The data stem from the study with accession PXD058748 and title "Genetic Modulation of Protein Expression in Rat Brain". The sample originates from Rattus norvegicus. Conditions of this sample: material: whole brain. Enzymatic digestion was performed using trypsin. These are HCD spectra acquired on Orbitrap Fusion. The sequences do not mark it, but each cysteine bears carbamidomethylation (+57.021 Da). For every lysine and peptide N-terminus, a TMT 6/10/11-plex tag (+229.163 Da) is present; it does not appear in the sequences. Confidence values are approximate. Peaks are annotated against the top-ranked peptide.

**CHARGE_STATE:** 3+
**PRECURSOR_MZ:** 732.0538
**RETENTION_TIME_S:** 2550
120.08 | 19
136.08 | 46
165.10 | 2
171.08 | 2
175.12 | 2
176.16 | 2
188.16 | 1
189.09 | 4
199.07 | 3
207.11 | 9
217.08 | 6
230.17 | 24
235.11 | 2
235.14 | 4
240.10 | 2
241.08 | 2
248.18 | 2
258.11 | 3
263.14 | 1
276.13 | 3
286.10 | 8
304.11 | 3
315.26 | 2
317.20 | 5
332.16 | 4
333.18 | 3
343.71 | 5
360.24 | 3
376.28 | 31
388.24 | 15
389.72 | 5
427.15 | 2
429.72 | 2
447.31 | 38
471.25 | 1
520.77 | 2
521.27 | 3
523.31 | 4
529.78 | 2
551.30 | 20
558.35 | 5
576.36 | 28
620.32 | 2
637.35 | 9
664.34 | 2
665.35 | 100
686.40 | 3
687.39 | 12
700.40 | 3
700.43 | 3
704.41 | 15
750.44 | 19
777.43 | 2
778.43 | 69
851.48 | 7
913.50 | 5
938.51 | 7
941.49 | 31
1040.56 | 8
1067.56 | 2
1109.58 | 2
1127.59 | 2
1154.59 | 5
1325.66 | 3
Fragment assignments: {"y1": 376.28, "y2": 447.31, "y3": 576.36, "y4": 704.41, "y5": 851.48, "y6": 938.51, "y7": 1067.56, "y8": 1154.59, "b1": 317.20, "b2": 388.24, "b3": 551.30, "b4": 665.35, "b5": 778.43, "b6": 941.49, "b7": 1040.56, "b8": 1127.59, "y3-H2O": 558.35, "y4-H2O": 686.40, "y4-NH3": 687.39, "y4-H2O++": 343.71, "b8-H2O": 1109.58, "b10-H2O": 1325.66, "a2": 360.24, "a3": 523.31, "a4": 637.35, "a5": 750.44, "a6": 913.50, "internal SE-CO": 189.09, "internal SE-H2O": 199.07, "internal AY-CO": 207.11, "internal SE": 217.08, "internal AY": 235.11, "internal YV-CO": 235.14, "internal QE-H2O": 240.10, "internal QE": 258.11, "internal YV": 263.14, "internal FQ": 276.13, "internal SES-H2O": 286.10, "internal SES": 304.11, "F immonium": 120.08, "Y immonium": 136.08, "whole tag": 230.17}
Leading candidate: SAYNIYVSESFQEAK
Posterior probability: 0.99
Alternative assignments: none in contention
Chemical formula: C94[13C]8H154N20[15N]2O31; Calculated mass: 2193.1359 Da; Mass error: +1.7 ppm; Cleavages seen: 14 of 14; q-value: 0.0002; Protein match: Transcription factor A, mitochondrial (Tfam, Q91ZW1); Protein positions: 159-173; Neutral mass: 2193.140 Da